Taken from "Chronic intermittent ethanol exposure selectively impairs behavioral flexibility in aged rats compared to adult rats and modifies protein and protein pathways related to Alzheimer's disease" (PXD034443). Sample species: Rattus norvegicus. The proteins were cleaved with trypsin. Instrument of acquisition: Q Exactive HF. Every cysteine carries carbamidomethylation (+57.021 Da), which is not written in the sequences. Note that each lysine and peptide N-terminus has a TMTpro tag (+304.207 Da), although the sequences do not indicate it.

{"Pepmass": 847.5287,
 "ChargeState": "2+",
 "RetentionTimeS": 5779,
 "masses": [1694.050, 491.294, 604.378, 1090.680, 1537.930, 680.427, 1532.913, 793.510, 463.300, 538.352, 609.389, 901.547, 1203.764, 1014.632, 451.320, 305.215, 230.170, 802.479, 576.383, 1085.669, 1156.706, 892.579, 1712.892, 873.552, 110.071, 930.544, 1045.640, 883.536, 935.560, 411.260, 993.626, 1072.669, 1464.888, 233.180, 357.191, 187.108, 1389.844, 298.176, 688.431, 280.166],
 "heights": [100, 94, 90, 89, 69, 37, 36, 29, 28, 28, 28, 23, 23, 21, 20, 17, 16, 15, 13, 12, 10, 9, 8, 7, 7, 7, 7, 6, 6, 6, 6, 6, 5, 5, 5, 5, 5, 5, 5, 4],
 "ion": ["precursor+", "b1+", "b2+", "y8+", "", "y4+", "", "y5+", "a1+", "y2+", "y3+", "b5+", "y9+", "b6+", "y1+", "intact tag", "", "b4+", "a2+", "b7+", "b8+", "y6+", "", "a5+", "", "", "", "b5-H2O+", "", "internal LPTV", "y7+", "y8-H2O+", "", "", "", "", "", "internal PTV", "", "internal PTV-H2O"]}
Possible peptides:
1. WLPTVIAASK (prob. 99%)
Modified residues: only the fixed ones | Molecular formula: C68[13C]14H134N14[15N]4O19 | Bonds covered: 9 of 9 | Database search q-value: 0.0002